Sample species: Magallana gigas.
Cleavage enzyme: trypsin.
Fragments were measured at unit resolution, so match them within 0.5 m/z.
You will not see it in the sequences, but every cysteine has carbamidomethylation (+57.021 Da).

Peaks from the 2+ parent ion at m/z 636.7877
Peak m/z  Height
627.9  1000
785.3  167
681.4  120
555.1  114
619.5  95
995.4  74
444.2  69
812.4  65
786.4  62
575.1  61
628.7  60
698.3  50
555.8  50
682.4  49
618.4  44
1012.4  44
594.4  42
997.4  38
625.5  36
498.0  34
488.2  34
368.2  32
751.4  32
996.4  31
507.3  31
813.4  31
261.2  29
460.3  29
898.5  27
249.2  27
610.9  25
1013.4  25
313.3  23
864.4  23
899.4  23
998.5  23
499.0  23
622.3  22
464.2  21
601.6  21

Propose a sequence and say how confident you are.
1. QSNMMSSFVNK (0.95)

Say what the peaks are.
y2 at 261.2, b3-NH3 at 313.3, b4-NH3 at 444.2, y4 at 507.3, b5-NH3 at 575.1, y5 at 594.4, p-H2O++ at 627.9, y6 at 681.4, y6 isotope at 682.4, y7 at 812.4, y7 isotope at 813.4, b9-NH3 at 995.4, b9-NH3 isotope at 996.4, b9 at 1012.4, b9 isotope at 1013.4